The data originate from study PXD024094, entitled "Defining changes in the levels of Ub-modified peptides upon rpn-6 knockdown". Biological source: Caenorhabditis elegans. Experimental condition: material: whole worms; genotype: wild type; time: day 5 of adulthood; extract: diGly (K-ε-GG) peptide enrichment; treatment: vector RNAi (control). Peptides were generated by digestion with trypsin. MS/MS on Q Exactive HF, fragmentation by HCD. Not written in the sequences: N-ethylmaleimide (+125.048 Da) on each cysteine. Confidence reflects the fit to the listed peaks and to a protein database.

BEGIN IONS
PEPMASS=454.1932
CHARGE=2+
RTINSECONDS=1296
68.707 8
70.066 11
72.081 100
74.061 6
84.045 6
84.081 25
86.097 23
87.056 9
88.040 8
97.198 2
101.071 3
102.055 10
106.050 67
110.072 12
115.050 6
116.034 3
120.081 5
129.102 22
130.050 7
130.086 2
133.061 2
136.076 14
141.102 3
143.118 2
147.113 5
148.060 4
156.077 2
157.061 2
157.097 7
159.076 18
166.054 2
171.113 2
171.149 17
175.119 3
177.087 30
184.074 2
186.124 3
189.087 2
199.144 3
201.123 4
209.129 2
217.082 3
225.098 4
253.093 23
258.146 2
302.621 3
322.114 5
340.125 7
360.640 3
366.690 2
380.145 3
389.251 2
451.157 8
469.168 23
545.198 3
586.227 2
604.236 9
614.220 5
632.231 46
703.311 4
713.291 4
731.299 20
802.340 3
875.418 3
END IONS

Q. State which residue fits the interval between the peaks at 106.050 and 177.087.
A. Spacing 71.037 -> alanine (A), residue mass 71.037.

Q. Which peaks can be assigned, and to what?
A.
72.08,V immonium
84.05,E-H2O immonium
88.04,a1
102.06,E immonium
106.05,y1
110.07,H immonium
136.08,Y immonium
143.12,internal VA-CO
159.08,y2-H2O
171.11,internal VA
177.09,y2
189.09,internal SE-CO
217.08,internal SE
225.10,a2
253.09,b2
258.15,y3-H2O
322.11,b3-H2O
340.13,b3
380.15,internal SEY
451.16,b4-H2O
469.17,b4
604.24,a5
614.22,b5-H2O
632.23,b5
713.29,b6-H2O
731.30,b6
802.34,b7

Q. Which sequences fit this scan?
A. {"DHSEYVAS": 0.99}

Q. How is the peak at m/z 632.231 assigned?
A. At m/z 632.231 the ion is b5, which denotes the first 5 residues (DHSEY), charge 1+.

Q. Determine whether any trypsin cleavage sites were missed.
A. Zero missed sites.

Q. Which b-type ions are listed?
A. b2, b3, b4, b5, b6 and b7.

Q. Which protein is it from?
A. ATP synthase-coupling factor 6, mitochondrial (atp-4, O16517), residues 105 to 112.